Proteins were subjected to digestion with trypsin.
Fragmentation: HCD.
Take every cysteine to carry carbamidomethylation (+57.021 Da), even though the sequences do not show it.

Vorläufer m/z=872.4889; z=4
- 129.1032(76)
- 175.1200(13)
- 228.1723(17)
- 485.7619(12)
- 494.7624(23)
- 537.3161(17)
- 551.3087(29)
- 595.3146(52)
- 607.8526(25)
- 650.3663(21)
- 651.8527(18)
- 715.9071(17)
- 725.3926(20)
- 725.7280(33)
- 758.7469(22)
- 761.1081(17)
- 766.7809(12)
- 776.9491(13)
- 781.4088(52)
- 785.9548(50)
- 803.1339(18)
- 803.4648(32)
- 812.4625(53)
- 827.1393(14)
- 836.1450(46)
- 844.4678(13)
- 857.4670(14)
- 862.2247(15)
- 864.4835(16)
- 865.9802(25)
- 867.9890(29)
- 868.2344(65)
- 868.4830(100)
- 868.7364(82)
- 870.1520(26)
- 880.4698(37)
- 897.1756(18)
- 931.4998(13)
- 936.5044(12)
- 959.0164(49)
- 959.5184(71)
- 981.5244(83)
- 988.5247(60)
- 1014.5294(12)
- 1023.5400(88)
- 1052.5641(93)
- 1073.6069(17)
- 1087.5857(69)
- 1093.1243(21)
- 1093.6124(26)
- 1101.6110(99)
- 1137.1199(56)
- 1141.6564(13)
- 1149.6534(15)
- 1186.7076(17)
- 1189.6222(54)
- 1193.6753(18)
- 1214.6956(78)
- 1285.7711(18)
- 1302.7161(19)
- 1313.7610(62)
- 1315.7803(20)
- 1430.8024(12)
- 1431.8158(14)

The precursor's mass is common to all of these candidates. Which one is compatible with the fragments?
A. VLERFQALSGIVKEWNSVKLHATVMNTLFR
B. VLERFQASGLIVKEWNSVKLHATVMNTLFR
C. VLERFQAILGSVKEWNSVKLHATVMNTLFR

The answer is B.

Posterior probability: 99%
What each peak is:
- 175.1200: y1
- 650.3663: y5
- 781.4088: y6
- 880.4698: y7
- 981.5244: y8
- 1052.5641: y9
- 1189.6222: y10
- 595.3146: y10²⁺
- 1302.7161: y11
- 651.8527: y11²⁺
- 1430.8024: y12
- 715.9071: y12²⁺
- 865.9802: y15²⁺
- 959.0164: y16²⁺
- 1023.5400: y17²⁺
- 1087.5857: y18²⁺
- 725.3926: y18³⁺
- 1137.1199: y19²⁺
- 1193.6753: y20²⁺
- 844.4678: b7
- 931.4998: b8
- 988.5247: b9
- 494.7624: b9²⁺
- 1101.6110: b10
- 551.3087: b10²⁺
- 1214.6956: b11
- 607.8526: b11²⁺
- 1313.7610: b12
- 785.9548: b14²⁺
- 1093.1243: b19²⁺
- 1149.6534: b20²⁺
- 766.7809: b20³⁺
- 812.4625: b21³⁺
- 836.1450: b22³⁺
- 857.4670: y15-NH3²⁺
- 1014.5294: y17-H2O²⁺
- 485.7619: b9-H2O²⁺
- 776.9491: b14-H2O²⁺
- 1186.7076: a11
- 1285.7711: a12
- 867.9890: p-H2O⁴⁺
- 868.2344: p-NH3⁴⁺
- 228.1723: VK internal
- 725.7280: y18³⁺ M+1
- 868.4830: p-NH3⁴⁺ M+1
- 868.7364: p-NH3⁴⁺ M+2
- 959.5184: y16²⁺ M+1
- 1431.8158: y12 M+1